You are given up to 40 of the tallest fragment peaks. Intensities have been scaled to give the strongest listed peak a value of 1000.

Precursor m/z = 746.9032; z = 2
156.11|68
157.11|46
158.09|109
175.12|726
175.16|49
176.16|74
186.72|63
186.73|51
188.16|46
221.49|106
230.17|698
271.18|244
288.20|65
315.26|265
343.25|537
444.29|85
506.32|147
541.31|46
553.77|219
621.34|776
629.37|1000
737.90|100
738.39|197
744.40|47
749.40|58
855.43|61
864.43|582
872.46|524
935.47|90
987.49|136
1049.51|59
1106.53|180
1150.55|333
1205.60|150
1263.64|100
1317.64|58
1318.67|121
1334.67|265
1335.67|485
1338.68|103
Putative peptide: (tmt)-LYDQDANGVLR
ID confidence: very high, 99%
Modified residues: a TMT 6/10/11-plex tag on the N-terminus
Chemical formula: C62[13C]4H106N17[15N]O21
Calculated mass: 1491.7884 Da
Mass error: +2.3 ppm
Explained intensity: 81%
Cleavages seen: 10 of 10
From protein: Outer membrane homotrimeric porin (DQK91_00960, A0A6P1ZL49)
Position in protein: 172-182
Fragment assignments:
- y1+, 175.12
- y2+, 288.20
- y4+, 444.29
- y6+, 629.37
- y7+, 744.40
- y8+, 872.46
- y9+, 987.49
- y10+, 1150.55
- b1+, 343.25
- b2+, 506.32
- b3+, 621.34
- b4+, 749.40
- b5+, 864.43
- b6+, 935.47
- b7+, 1049.51
- b8+, 1106.53
- b9+, 1205.60
- b10+, 1318.67
- y1-H2O+, 157.11
- y1-NH3+, 158.09
- y2-NH3+, 271.18
- y5-NH3+, 541.31
- y8-NH3+, 855.43
- a1+, 315.26
- precursor-H2O++, 737.90
- precursor-NH3++, 738.39
- whole tag, 230.17

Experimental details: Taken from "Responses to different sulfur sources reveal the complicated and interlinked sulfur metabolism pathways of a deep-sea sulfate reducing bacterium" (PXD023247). organism=Oceanidesulfovibrio marinus. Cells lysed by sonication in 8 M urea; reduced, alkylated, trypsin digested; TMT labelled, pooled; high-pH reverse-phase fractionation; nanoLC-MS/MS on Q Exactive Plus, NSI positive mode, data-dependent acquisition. Experimental condition: run type: fraction series; strain: CS1; material: cells. Proteins were digested with trypsin. Acquisition: HCD on Q Exactive Plus.